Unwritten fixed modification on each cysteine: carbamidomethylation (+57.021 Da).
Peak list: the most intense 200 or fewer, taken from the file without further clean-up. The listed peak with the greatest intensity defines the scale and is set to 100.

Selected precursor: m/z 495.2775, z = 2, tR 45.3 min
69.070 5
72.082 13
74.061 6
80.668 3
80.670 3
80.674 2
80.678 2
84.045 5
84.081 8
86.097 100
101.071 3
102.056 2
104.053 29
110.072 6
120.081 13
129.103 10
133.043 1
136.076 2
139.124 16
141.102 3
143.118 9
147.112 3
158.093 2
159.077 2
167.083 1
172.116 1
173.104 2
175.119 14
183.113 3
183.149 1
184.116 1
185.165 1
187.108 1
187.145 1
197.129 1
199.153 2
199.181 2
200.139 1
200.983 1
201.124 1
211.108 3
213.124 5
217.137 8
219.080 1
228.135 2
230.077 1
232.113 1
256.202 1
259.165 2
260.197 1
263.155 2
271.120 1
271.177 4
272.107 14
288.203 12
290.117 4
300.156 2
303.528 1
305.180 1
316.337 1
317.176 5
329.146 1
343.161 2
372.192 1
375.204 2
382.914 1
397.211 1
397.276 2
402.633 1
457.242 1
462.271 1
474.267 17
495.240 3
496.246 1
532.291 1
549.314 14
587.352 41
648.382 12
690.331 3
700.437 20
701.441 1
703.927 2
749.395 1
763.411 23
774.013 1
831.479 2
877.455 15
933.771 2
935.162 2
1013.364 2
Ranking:
1. ASMIIGEIR (prob. 0.99)
Calculated monoisotopic mass: 988.5376 Da; Mass error: +2.9 ppm; Share of listed intensity explained: 52%; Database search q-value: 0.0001; Source protein: dynamin GTPase (G4V9Q0); Neutral mass: 988.540 Da
Matched peaks: y1 (175.119); y2 (288.203); y4 (474.267); y5 (587.352); y6 (700.437); y7 (831.479); b2 (159.077); b3 (290.117); y1-NH3 (158.093); y2-NH3 (271.177); y4-NH3 (457.242); b3-H2O (272.107); int SM (219.080); int IGE (300.156); Imm-E-H2O (84.045); Imm-L/I (86.097); Imm-E (102.056); Imm-M (104.053); y6 isotope (701.441)
Probably co-isolated: INDVNFLR, 2+, precursor 495.77. Ions: b2 (228.135); b3 (343.161); y4 (549.314); y5 (648.382); y6 (763.411); y7 (877.455)

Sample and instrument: Source organism: Schistosoma mansoni. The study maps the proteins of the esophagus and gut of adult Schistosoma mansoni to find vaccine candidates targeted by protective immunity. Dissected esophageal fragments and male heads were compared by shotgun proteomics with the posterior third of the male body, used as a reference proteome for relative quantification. Recorded for this sample: material: esophageal fragment; time: adult, 45 days after mouse infection. Proteins were subjected to digestion with trypsin.